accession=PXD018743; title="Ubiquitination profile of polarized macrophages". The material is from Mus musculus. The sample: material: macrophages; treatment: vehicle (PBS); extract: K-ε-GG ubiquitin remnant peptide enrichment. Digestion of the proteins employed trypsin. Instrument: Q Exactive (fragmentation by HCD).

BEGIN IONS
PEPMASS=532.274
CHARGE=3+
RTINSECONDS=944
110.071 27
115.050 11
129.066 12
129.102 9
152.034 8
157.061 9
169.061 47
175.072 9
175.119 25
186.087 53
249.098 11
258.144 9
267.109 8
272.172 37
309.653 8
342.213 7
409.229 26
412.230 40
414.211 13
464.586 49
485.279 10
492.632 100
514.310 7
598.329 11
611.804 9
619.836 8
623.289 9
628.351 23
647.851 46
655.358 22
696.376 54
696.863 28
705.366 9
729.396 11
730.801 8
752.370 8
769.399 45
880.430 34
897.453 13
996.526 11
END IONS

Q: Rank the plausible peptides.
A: GQGNK[+114.0429]VQNGSVHQK 99%

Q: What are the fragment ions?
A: 186.087 [b_2], 169.061 [b_2-NH3], 769.399 [y_7], 412.230 [y_3], 880.430 [y_8-NH3], 696.863 [y_12-NH3++], 110.071 [imm(H)], 655.358 [y_6], 414.211 [int(GNK[+114.0429])], 897.453 [y_8], 996.526 [y_9], 598.329 [y_5], 705.366 [y_12++], 129.102 [y_1-H2O], 258.144 [y_2-NH3], 619.836 [y_10++], 752.370 [y_7-NH3], 342.213 [int(K[+114.0429]V)]

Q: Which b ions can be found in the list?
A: b2.

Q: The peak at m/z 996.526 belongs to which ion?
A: You are looking at y_9 at m/z 996.526, which corresponds to the last 9 residues (VQNGSVHQK), charge 1+.